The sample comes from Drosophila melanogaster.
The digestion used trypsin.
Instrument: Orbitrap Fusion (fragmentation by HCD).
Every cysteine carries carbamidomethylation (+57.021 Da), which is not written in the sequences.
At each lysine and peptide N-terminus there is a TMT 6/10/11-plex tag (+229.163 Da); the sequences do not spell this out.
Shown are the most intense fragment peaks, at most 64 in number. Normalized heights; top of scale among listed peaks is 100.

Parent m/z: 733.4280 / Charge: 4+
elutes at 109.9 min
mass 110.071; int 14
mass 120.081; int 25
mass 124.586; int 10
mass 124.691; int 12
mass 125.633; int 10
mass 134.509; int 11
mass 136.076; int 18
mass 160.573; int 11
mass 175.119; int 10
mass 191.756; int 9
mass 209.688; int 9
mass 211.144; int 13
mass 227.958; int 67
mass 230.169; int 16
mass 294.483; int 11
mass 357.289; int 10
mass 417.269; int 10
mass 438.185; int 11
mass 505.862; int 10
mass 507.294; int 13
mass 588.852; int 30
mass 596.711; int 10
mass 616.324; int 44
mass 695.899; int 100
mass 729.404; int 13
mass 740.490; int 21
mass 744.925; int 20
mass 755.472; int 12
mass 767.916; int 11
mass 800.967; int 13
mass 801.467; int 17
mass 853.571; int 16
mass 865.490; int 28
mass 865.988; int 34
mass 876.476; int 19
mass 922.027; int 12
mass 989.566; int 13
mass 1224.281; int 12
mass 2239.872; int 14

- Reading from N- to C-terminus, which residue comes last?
  Arginine, i.e. R.

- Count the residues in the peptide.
  The peptide is 24 residues long.

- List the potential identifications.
  AQLVVIAHDVDPLELVLFLPALCR
Probability correct: 90%
Also possible: none found

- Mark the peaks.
  * 110.071 = imm. H
* 120.081 = imm. F
* 175.119 = y1
* 211.144 = internal PL
* 230.169 = whole tag
* 588.852 = b9++
* 616.324 = y5
* 695.899 = b11++
* 729.404 = y6
* 740.490 = b5
* 800.967 = b13++
* 801.467 = b13++ M+1
* 853.571 = b6
* 865.490 = b14++
* 865.988 = b14++ M+1
* 876.476 = y7
* 922.027 = b15++
* 989.566 = y8

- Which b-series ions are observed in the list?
  b5, b6, b9, b11, b13, b14 and b15.